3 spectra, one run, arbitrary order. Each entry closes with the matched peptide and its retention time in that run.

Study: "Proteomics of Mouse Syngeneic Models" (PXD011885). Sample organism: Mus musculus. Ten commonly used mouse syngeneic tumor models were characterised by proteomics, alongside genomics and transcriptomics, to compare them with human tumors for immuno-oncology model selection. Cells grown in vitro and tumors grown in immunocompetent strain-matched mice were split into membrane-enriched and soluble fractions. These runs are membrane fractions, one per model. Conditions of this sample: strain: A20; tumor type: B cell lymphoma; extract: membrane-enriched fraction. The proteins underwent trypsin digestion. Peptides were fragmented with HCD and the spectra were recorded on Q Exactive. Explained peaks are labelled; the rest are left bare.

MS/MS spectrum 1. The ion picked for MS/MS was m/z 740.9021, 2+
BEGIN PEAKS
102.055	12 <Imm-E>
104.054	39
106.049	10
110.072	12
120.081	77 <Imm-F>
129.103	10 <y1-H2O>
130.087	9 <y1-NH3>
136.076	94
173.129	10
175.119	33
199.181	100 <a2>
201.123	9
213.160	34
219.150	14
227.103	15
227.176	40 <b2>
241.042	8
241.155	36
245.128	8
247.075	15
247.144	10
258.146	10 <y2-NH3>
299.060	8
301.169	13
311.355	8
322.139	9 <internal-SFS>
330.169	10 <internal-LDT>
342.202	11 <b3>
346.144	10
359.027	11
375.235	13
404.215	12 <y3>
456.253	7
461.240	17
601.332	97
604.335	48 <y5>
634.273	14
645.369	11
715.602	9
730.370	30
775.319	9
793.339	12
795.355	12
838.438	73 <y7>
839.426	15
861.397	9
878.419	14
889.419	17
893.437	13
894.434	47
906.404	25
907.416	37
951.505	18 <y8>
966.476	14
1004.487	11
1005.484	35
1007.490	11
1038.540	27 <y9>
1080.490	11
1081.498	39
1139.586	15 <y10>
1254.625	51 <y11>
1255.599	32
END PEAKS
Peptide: LLDTSISFSLEQK (99%)
RT: 98.8 min

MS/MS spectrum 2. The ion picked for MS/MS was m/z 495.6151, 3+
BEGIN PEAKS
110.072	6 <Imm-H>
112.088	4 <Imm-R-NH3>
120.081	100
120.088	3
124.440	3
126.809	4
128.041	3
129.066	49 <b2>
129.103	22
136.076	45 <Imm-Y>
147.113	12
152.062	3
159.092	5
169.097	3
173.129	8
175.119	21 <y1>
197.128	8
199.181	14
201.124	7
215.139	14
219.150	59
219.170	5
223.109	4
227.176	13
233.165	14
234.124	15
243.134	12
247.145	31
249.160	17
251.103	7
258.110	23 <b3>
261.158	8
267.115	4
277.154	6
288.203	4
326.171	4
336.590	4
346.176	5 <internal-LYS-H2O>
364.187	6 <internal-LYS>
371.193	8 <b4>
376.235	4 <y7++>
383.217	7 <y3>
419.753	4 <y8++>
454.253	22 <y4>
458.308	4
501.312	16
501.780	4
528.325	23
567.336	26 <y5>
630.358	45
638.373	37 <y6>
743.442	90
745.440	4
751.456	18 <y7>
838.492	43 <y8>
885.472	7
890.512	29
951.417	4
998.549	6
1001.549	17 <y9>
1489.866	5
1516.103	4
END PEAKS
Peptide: GAEILYSLALAHAR (99%)
RT: 95.0 min

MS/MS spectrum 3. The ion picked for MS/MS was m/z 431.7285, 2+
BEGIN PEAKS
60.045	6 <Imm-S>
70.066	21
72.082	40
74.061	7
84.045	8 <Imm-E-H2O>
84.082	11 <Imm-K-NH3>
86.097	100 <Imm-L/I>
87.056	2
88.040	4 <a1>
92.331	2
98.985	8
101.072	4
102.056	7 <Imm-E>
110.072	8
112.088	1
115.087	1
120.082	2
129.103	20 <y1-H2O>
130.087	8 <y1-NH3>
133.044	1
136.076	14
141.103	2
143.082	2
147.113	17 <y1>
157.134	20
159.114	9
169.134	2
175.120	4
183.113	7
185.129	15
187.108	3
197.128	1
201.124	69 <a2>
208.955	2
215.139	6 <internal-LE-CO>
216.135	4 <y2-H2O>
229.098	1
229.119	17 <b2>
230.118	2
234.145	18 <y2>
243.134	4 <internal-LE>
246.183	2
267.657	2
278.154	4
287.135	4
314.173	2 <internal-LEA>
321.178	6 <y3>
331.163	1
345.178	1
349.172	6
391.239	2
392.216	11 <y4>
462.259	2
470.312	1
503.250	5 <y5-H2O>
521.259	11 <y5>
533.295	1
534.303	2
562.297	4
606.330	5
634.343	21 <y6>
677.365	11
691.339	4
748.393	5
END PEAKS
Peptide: DLLEASSK (90%)
RT: 45.9 min